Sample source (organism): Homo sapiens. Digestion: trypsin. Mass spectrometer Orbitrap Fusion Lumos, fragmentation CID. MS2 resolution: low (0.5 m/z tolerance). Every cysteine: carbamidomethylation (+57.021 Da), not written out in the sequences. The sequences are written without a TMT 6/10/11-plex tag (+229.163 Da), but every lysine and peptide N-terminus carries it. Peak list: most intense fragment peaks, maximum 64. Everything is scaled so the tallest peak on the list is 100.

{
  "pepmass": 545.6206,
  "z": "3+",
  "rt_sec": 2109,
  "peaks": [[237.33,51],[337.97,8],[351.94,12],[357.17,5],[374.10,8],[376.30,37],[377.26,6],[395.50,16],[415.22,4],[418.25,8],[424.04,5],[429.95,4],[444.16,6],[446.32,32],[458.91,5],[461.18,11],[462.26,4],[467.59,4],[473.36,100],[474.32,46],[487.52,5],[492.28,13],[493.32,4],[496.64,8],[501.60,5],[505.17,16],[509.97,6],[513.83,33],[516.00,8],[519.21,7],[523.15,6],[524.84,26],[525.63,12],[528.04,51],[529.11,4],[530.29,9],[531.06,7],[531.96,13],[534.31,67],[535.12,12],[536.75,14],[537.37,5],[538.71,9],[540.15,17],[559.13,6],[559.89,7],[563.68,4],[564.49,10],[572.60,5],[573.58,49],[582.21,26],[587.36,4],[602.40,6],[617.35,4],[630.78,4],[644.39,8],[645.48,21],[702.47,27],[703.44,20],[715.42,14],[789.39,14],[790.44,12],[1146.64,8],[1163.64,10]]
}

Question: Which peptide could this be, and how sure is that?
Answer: DM(ox)PLSSDGNPK
Reliability: confident, 99%

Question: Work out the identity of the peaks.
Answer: 376.30 = y1, 473.36 = y2, 237.33 = y2^2, 587.36 = y3, 644.39 = y4, 424.04 = y6^2, 492.28 = b2, 702.47 = b4, 351.94 = b4^2, 789.39 = b5, 395.50 = b5^2, 496.64 = b7^2, 524.84 = b8^2, 582.21 = b9^2, 377.26 = y1 13C, 493.32 = b2 13C